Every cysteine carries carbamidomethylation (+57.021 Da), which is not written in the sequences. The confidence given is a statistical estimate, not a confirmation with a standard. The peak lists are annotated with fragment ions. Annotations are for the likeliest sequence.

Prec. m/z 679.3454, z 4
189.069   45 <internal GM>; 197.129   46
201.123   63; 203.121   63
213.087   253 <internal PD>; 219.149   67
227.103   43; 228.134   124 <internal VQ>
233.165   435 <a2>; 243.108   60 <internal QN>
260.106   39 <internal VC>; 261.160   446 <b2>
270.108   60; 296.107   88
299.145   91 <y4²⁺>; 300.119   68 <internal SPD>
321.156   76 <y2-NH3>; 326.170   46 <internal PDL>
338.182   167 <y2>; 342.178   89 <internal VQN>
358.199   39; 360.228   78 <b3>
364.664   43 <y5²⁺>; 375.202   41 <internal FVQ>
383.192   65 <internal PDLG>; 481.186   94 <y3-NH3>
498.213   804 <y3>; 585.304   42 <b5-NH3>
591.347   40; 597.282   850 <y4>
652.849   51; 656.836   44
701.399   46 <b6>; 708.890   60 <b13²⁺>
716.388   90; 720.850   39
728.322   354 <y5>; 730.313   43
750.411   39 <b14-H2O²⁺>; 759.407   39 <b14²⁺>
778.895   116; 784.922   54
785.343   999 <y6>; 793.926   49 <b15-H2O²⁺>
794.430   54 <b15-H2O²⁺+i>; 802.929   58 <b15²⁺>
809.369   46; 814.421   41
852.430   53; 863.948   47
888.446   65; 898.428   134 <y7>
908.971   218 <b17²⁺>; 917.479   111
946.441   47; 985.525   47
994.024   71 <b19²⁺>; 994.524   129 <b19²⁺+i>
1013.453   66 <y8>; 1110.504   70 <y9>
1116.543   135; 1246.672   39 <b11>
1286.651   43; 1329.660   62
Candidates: {"IFVQNVGLHTHGLTSPDLGMVCYR": "almost certain"}
Modified residues: only the fixed ones | From protein: Siderophore biosynthetis protein (iucD, B6EP93) | Residues: 375-398 | Organism: Aliivibrio salmonicida | Stretches of unproven order: I1-F2, Q4-V6, G7-H11, G12-L13, Y23-R24

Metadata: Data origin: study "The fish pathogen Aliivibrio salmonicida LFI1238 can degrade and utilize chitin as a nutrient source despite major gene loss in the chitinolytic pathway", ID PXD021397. Organism: Aliivibrio salmonicida LFI1238. Experimental condition: strain: LFI1238; medium: minimal medium with 1% beta-chitin as sole carbon source; time: mid-exponential phase. Proteins were cut into peptides with trypsin. For these measurements the instrument was Q Exactive and fragmentation was done by HCD.